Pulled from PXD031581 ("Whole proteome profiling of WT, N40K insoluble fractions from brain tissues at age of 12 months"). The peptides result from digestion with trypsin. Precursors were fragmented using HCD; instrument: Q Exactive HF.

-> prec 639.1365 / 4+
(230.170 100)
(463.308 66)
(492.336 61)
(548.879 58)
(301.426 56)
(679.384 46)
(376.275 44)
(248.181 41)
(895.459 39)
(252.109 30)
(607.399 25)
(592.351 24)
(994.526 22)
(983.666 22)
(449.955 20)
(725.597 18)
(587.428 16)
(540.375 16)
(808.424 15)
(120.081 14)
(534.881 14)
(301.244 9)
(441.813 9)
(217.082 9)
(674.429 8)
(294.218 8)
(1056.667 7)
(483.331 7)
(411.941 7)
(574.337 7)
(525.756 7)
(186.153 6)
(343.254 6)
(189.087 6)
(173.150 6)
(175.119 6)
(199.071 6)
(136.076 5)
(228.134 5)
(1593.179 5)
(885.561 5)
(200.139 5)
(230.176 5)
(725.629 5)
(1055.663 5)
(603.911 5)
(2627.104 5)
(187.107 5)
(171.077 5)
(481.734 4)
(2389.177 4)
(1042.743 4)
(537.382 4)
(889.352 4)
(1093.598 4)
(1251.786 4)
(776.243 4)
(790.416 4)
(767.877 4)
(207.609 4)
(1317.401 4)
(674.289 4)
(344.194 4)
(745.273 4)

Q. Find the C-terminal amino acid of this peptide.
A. K, lysine.

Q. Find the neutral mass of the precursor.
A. It is 2552.517 Da, since (m/z − 1.00728) × 4 gives that value.

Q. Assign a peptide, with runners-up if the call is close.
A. {"[+229.1629]-K[+229.1629]PVVTIHNLVVSESESK[+229.1629]": "near certain"}

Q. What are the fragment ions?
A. intact tag (230.170), y2 (463.308), b5++ (492.336), b6++ (548.879), y4 (679.384), y1 (376.275), y6 (895.459), int HN (252.109), y3 (592.351), y7 (994.526), b5 (983.666), b8+++ (449.955), b1 (587.428), y5 (808.424), b4++ (441.813), int SE (217.082), b8++ (674.429), b1++ (294.218), b5-H2O++ (483.331), b7+++ (411.941), y3-H2O (574.337), int SE-CO (189.087), int SE-H2O (199.071), int NL (228.134), int NL-CO (200.139), int VS (187.107), y8 (1093.598), y5-H2O (790.416)

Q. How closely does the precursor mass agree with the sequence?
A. The computed m/z is 639.1359; the error is therefore +0.9 ppm.

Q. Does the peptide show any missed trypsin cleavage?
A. Missed cleavages: none.

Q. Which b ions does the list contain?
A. b1, b4, b5, b6, b7 and b8.